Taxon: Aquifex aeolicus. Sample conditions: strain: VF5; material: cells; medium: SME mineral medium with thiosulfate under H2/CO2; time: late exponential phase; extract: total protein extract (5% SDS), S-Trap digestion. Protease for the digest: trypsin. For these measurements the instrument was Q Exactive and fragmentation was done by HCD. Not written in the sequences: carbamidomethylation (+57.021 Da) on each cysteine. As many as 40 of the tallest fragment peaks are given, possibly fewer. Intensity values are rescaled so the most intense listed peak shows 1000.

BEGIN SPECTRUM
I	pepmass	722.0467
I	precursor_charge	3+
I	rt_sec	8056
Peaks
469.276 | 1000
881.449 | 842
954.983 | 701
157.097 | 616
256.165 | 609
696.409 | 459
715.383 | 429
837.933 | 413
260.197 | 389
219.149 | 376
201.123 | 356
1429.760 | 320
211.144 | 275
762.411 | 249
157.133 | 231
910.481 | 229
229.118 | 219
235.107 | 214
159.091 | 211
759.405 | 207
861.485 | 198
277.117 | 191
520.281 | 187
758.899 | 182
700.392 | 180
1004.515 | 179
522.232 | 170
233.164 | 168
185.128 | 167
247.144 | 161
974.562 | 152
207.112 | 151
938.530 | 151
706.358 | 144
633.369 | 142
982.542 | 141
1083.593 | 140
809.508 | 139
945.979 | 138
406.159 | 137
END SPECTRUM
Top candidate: GVVFSGTSPDDKLVEIMELK
Match confidence: very strong
Elemental formula: C96H158N22O32S
Precursor mass error: +2.3 ppm
Explained intensity: 63%
Bonds covered: 11 of 19
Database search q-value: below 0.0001
From protein: CTP synthase (pyrG, O67353)
Species: Aquifex aeolicus
Precursor neutral mass: 2163.118 Da
Residues the ladder does not order: G1-V2, G6-T7, P9-K12, L13-V14, M17-E18, L19-K20
Matched peaks: 157.10 b2, 201.12 int VE-CO, 207.11 int FS-CO, 219.15 int VF-CO, 229.12 int VE, 235.11 int FS, 247.14 int VF, 256.17 b3, 260.20 y2, 520.28 y4, 633.37 y5, 715.38 y12 2+, 758.90 y13 2+, 759.41 y13 2+ isotope, 762.41 y6, 837.93 y15 2+, 881.45 y16 2+, 945.98 y17-H2O 2+, 954.98 y17 2+, 974.56 y8, 1004.52 y18 2+, 1429.76 y12